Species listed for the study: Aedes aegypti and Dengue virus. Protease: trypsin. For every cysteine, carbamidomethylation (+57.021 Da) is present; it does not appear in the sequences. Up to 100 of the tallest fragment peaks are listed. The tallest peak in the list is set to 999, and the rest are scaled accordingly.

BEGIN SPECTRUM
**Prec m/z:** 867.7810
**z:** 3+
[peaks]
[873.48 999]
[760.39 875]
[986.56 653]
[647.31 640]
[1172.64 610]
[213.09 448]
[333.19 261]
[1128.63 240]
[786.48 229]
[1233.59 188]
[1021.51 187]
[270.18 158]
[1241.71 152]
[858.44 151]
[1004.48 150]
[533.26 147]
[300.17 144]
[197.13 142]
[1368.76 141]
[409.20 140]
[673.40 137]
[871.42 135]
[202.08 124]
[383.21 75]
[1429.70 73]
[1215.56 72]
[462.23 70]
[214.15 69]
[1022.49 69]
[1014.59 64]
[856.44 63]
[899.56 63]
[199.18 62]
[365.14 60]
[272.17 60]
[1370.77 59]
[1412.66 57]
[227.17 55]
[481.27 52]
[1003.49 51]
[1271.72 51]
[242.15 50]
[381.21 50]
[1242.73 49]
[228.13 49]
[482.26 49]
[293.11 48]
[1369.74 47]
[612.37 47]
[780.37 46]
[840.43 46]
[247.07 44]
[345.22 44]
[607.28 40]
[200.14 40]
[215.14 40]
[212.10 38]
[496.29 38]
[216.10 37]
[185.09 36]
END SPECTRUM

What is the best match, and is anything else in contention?
QIKEIMDYPDPVWLLLNAEGTR
P(correct): 99%

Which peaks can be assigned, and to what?
185.09 = int. PD-CO | 197.13 = int. PV | 199.18 = int. LL-CO | 200.14 = int. LN-CO | 213.09 = int. PD | 214.15 = a2 | 227.17 = int. LL | 228.13 = int. LN | 242.15 = b2 | 247.07 = int. MD | 272.17 = int. WL-CO | 300.17 = int. WL | 333.19 = y3 | 383.21 = int. PVW | 409.20 = int. PDPV | 462.23 = y4 | 481.27 = b4-H2O | 482.26 = b4-NH3 | 496.29 = int. PVWL | 533.26 = y5 | 612.37 = b5 | 647.31 = y6 | 760.39 = y7 | 840.43 = b7-H2O | 856.44 = y8-NH3 | 858.44 = b7 | 873.48 = y8 | 986.56 = y9 | 1003.49 = b8-H2O | 1004.48 = b8-NH3 | 1021.51 = b8 | 1172.64 = y10 | 1215.56 = b10-H2O | 1233.59 = b10 | 1271.72 = y11 | 1368.76 = y12 | 1412.66 = b12-NH3 | 1429.70 = b12

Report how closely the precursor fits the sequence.
Computed m/z 867.7842, giving -3.7 ppm error.

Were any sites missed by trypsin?
Yes, 1: after K3.

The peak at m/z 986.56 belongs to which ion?
The peak at m/z 986.56 belongs to y9, i.e. the last 9 residues (LLLNAEGTR), charge 1+.